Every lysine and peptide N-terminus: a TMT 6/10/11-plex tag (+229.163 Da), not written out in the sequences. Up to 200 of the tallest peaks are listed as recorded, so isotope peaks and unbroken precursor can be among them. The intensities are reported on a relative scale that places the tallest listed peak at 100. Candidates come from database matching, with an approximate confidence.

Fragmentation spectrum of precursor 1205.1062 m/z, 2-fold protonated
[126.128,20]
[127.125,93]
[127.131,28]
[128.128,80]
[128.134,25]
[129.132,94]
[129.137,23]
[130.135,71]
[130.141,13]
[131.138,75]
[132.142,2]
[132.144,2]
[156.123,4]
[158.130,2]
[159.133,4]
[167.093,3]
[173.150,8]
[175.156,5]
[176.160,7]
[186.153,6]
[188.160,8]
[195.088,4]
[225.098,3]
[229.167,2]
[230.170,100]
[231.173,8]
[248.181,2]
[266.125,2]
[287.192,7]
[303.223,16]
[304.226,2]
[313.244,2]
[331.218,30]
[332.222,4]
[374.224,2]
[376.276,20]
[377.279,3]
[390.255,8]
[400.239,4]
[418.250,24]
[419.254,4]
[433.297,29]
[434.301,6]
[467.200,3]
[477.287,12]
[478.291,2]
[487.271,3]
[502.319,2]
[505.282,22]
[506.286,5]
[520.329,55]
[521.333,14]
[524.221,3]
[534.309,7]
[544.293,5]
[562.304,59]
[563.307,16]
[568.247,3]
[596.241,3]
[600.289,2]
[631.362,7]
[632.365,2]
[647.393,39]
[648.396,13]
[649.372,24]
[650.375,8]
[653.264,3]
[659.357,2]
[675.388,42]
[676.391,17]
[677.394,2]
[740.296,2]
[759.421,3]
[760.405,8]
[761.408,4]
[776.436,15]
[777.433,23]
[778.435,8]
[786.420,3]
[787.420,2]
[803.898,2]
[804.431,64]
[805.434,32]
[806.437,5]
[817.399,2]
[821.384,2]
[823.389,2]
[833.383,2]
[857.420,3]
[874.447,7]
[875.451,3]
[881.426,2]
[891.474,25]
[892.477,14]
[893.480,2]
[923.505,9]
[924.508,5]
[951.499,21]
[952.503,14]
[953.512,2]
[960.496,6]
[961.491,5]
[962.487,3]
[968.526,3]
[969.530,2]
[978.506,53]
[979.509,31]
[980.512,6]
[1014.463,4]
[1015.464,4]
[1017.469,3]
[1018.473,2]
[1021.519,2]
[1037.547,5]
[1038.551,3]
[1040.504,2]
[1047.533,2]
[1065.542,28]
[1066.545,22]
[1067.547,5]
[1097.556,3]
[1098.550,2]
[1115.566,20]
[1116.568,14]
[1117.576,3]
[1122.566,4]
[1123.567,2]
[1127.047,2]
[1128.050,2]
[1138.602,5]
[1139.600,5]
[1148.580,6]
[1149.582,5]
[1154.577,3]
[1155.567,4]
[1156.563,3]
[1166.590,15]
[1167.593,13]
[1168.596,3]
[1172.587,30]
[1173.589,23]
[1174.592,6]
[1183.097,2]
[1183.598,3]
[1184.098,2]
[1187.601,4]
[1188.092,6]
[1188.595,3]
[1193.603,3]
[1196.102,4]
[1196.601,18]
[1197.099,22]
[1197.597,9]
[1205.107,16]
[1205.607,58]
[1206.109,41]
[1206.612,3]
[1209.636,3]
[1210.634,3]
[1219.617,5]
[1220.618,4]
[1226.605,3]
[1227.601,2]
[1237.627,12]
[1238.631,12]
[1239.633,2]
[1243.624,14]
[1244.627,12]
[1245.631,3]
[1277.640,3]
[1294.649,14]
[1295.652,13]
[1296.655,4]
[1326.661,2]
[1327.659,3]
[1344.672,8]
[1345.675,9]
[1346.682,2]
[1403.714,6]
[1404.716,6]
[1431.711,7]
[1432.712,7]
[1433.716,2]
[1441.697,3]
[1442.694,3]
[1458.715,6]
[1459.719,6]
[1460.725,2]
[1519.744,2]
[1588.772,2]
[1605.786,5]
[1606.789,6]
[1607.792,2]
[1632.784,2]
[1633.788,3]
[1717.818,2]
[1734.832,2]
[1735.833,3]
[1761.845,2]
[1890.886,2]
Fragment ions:
  376.276 y1+ +K
  433.297 y2+ +G
  520.329 y3+ +S
  649.372 y4+ +E
  777.433 y5+ +Q
  891.474 y6+ +N
  978.506 y7+ +S
  1115.566 y8+ +H
  1172.587 y9+ +G
  1243.624 y10+ +A
  1344.672 y11+ +T
  1458.715 y12+ +N
  1605.786 y13+ +F
  1734.832 y14+ +E
  331.218 b1+ +T
  418.250 b2+ +S
  505.282 b3+ +S
  562.304 b4+ +G
  675.388 b5+ +I
  804.431 b6+ +E
  951.499 b7+ +F
  1065.542 b8+ +N
  1166.590 b9+ +T
  1237.627 b10+ +A
  1294.649 b11+ +G
  1431.711 b12+ +H
  1632.784 b14+ +SN
  1017.469 b18++
  502.319 y3-H2O+
  631.362 y4-H2O+
  759.421 y5-H2O+
  760.405 y5-NH3+
  874.447 y6-NH3+
  960.496 y7-H2O+
  1097.556 y8-H2O+
  1154.577 y9-H2O+
  1155.567 y9-NH3+
  1226.605 y10-NH3+
  1326.661 y11-H2O+
  1441.697 y12-NH3+
  400.239 b2-H2O+
  487.271 b3-H2O+
  544.293 b4-H2O+
  786.420 b6-H2O+
  1047.533 b8-H2O+
  1148.580 b9-H2O+
  1219.617 b10-H2O+
  303.223 a1+
  390.255 a2+
  477.287 a3+
  534.309 a4+
  647.393 a5+
  776.436 a6+
  923.505 a7+
  1037.547 a8+
  1138.602 a9+
  1209.636 a10+
  1403.714 a12+
  1196.102 parent-H2O++
  1196.601 parent-NH3++
  1205.107 parent++
  167.093 internal GH-CO
  195.088 internal GH
  225.098 internal HS
  266.125 internal AGH
  467.200 internal HSNQ
  230.170 cleaved tag
  126.128 reporter
  127.125 reporter
  127.131 reporter
  128.128 reporter
  128.134 reporter
  129.132 reporter
  129.137 reporter
  130.135 reporter
  130.141 reporter
  131.138 reporter
  132.142 reporter M+1
  231.173 cleaved tag M+1
  304.226 a1+ M+1
  332.222 b1+ M+1
  377.279 y1+ M+1
  419.254 b2+ M+1
  434.301 y2+ M+1
  478.291 a3+ M+1
  506.286 b3+ M+1
  521.333 y3+ M+1
  563.307 b4+ M+1
  632.365 y4-H2O+ M+1
  648.396 a5+ M+1
  650.375 y4+ M+1
  676.391 b5+ M+1
  677.394 b5+ M+2
  761.408 y5-NH3+ M+1
  778.435 y5+ M+1
  787.420 b6-H2O+ M+1
  805.434 b6+ M+1
  806.437 b6+ M+2
  875.451 y6-NH3+ M+1
  892.477 y6+ M+1
  893.480 y6+ M+2
  924.508 a7+ M+1
  952.503 b7+ M+1
  953.512 b7+ M+2
  961.491 y7-H2O+ M+1
  962.487 y7-H2O+ M+2
  979.509 y7+ M+1
  980.512 y7+ M+2
  1038.551 a8+ M+1
  1066.545 b8+ M+1
  1067.547 b8+ M+2
  1098.550 y8-H2O+ M+1
  1116.568 y8+ M+1
  1117.576 y8+ M+2
  1139.600 a9+ M+1
  1149.582 b9-H2O+ M+1
  1156.563 y9-NH3+ M+1
  1167.593 b9+ M+1
  1168.596 b9+ M+2
  1173.589 y9+ M+1
  1174.592 y9+ M+2
  1197.099 parent-NH3++ M+1
  1197.597 parent-NH3++ M+2
  1210.634 a10+ M+1
  1220.618 b10-H2O+ M+1
  1227.601 y10-NH3+ M+1
  1238.631 b10+ M+1
  1239.633 b10+ M+2
  1244.627 y10+ M+1
  1245.631 y10+ M+2
  1295.652 b11+ M+1
  1296.655 b11+ M+2
  1327.659 y11-H2O+ M+1
  1345.675 y11+ M+1
  1346.682 y11+ M+2
  1404.716 a12+ M+1
  1432.712 b12+ M+1
  1433.716 b12+ M+2
  1442.694 y12-NH3+ M+1
  1459.719 y12+ M+1
  1460.725 y12+ M+2
  1606.789 y13+ M+1
  1607.792 y13+ M+2
  1633.788 b14+ M+1
  1735.833 y14+ M+1
Leading candidate: TSSGIEFNTAGHSNQESGK
Estimated confidence: 0.99
PTMs: only the fixed ones; Backbone bonds with an ion: 18 of 18; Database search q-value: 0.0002; Protein: Voltage-dependent anion-selective channel (porin, Q94920); Taxon: Drosophila melanogaster; Measured neutral mass: 2408.198 Da

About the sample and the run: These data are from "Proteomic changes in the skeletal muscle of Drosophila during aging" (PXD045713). The sample was obtained from Drosophila melanogaster. The sample: run type: fraction series; strain: w1118; material: thorax (skeletal muscle), male; mixed conditions: age 1 week and 8 weeks; fraction: 11. Enzymatic digestion was performed using trypsin. Acquisition details: instrument Orbitrap Fusion, fragmentation HCD.